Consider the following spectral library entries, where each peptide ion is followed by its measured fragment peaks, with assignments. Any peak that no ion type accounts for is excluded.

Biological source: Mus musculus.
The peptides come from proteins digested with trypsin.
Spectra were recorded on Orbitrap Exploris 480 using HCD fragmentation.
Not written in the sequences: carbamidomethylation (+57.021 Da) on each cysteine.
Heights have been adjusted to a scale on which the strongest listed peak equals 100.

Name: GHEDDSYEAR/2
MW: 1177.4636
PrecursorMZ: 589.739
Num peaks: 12
110.071 38 Imm-H
167.093 43 a(2)
175.119 22 y(1)
195.087 100 b(2)
246.156 34 y(2)
324.128 17 b(3)
561.226 16 y(9)²⁺
625.293 37 y(5)
740.320 26 y(6)
855.347 41 y(7)
966.376 17 y(8)-H2O
984.390 85 y(8)
Estimated confidence: near certain, 99%

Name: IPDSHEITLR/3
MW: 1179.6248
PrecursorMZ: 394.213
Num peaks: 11
110.071 62 Imm-H
175.119 100 y(1)
389.250 32 y(3)
428.238 47 y(7)²⁺
485.751 35 y(8)²⁺
502.338 50 y(4)
534.276 39 y(9)²⁺
631.377 82 y(5)
768.433 28 y(6)
855.468 33 y(7)
970.496 33 y(8)
Estimated confidence: near certain, 99%

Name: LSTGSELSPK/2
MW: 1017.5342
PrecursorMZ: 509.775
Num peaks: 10
129.102 100 y(1)-H2O
130.086 36 y(1)-NH3
147.113 79 y(1)
173.128 43 a(2)
201.123 35 b(2)
244.165 48 y(2)
331.197 25 y(3)
717.379 33 y(7)
818.424 39 y(8)
905.453 35 y(9)
Estimated confidence: near certain, 99%